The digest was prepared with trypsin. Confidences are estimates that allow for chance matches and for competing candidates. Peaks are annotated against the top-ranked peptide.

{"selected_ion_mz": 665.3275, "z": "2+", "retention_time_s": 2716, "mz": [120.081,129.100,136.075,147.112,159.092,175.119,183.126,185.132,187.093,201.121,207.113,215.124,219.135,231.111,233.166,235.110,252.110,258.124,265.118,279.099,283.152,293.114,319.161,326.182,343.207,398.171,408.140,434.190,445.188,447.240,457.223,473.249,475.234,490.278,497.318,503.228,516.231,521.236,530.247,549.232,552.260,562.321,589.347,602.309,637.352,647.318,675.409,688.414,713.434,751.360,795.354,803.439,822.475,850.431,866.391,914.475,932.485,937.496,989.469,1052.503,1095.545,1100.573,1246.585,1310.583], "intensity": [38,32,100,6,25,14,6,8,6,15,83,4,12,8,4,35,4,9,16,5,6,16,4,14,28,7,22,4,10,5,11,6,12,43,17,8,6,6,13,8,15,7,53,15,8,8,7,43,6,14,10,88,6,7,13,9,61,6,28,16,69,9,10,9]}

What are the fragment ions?
* 136.075 = Imm-Y
* 803.439 = y7
* 207.113 = a2
* 1095.545 = y9
* 932.485 = y8
* 589.347 = y5
* 688.414 = y6
* 490.278 = y4
* 120.081 = Imm-F
* 235.110 = b2
* 343.207 = y3
* 408.140 = internal-YED
* 293.114 = internal-YE
* 265.118 = internal-YE-CO
* 175.119 = y1
* 326.182 = y3-NH3
* 914.475 = y8-H2O
* 398.171 = b3
* 473.249 = y4-NH3

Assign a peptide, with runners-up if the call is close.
{"SFYEDVVFPAR": "99%"}

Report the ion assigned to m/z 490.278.
m/z 490.278: y4, the last 4 residues (FPAR), charge 1+.

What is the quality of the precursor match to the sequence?
We calculate m/z 665.3273, so the error is +0.3 ppm.